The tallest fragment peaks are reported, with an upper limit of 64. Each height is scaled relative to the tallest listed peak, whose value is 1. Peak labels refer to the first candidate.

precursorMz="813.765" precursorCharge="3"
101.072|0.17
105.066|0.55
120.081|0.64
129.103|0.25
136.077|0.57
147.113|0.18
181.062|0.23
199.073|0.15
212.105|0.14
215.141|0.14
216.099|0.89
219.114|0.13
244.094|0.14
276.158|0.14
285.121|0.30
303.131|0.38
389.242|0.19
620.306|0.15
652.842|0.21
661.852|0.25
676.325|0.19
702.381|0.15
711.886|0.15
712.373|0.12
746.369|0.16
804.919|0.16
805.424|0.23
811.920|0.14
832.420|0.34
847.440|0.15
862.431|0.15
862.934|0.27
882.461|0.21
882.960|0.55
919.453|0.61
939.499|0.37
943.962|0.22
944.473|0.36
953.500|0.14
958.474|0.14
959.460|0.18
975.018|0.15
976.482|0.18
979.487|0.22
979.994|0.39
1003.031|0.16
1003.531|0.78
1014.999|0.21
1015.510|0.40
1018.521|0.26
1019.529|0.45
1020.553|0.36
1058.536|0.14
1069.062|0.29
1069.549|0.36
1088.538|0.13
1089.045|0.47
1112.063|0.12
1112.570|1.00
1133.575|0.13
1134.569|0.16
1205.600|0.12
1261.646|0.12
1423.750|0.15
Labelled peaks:
  676.325 y6+
  832.420 y8+ +GV
  919.453 y9+ +S
  1018.521 y10+ +V
  1261.646 y13+ +GSV
  661.852 b13++
  652.842 b13-H2O++
  702.381 b14-H2O++
  101.072 imm. Q
Peptide call: KEGILHAVAQMGSVVSGVTEAAER
Probability: 90%
Mods: none
Molecular formula: C103H175N31O35S
Calculated monoisotopic mass: 2438.2588 Da
Intensity explained: 13%
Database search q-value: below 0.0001
From protein: Methyl-accepting chemotaxis protein (C3Y92_00165, A0A4P6HIY5)
Residues: 389-412
Order taken from the database: K1-M11, G12-S13, G17-V18, T19-R24
Probable co-eluting peptide: QTYINIDQVFAAYDANGDGKITKEEFTAK (4+, m/z 813.41): y1+ 147.113, b5+ 620.306, y8+ 953.500, b8+ 976.482, y13+ 1423.750

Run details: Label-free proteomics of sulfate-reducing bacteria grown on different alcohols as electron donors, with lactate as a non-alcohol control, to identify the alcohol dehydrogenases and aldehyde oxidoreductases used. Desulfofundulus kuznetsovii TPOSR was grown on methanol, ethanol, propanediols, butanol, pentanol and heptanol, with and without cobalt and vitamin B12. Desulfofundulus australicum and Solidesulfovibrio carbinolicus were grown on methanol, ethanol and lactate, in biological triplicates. Conditions of this sample: material: cells; genotype: wild type; treatment: electron donor: methanol; dose: 20 mM; medium: sulfate basal medium with cobalt and vitamin B12; time: mid-exponential phase. The sample was digested using trypsin. Mass spectrometer: Orbitrap Exploris 480. Fragmentation method: HCD.